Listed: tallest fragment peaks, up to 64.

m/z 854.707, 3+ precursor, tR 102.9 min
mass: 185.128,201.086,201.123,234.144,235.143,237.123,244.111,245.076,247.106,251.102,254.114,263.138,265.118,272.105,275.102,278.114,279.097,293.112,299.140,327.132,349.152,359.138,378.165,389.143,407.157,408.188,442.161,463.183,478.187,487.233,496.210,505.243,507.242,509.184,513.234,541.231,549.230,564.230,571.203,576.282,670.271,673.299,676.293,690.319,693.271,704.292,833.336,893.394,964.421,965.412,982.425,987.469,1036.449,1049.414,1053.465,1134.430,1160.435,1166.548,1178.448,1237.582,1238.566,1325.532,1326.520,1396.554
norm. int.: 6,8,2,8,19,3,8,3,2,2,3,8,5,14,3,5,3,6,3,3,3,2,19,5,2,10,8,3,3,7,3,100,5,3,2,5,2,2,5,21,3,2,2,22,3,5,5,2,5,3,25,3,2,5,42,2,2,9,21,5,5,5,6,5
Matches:
1) VYDYYETDEFAIAEYNAPC[+71.0371]SK (prob. 0.90)
PTMs: propionamide on C19
Theoretical neutral mass: 2561.0944 Da
Backbone bonds with an ion: 16 of 20
Organism: Homo sapiens
Stretches of unproven order: V1-Y2, T7-D8, E14-Y15, S20-K21
Peak labels: 185.128 is internal AI | 201.086 is internal AE | 234.144 is y2+ | 235.143 is a2+ | 244.111 is internal PC[+71.0371]-CO | 245.076 is internal DE | 251.102 is internal YD-CO | 263.138 is b2+ | 265.118 is internal YE-CO | 272.105 is internal PC[+71.0371] | 275.102 is internal YE-H2O | 278.114 is internal YN | 279.097 is internal YD | 293.112 is internal YE | 299.140 is internal YY-CO | 327.132 is internal YY | 349.152 is internal YNA | 359.138 is internal PC[+71.0371]S | 378.165 is b3+ | 389.143 is internal EYN-H2O | 407.157 is internal EYN | 408.188 is y3+ | 442.161 is internal YDY | 463.183 is internal DEFA | 487.233 is y4-H2O+ | 505.243 is y4+ | 509.184 is internal YETD | 513.234 is a4+ | 541.231 is b4+ | 571.203 is internal DYYE | 576.282 is y5+ | 673.299 is y6-NH3+ | 676.293 is a5+ | 690.319 is y6+ | 704.292 is b5+ | 833.336 is b6+ | 964.421 is y8-H2O+ | 965.412 is y8-NH3+ | 982.425 is y8+ | 1036.449 is y9-NH3+ | 1049.414 is b8+ | 1053.465 is y9+ | 1160.435 is b9-H2O+ | 1166.548 is y10+ | 1178.448 is b9+ | 1237.582 is y11+ | 1325.532 is b10+ | 1396.554 is b11+

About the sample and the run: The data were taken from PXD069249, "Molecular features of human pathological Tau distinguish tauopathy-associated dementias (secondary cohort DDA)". The analysed material came from Homo sapiens. Sample conditions: material: brain tissue, Brodmann area 39; extract: sarkosyl-insoluble fraction; clinical group: progressive supranuclear palsy. Digest: trypsin. Spectra were acquired by HCD fragmentation; the instrument was Q Exactive HF.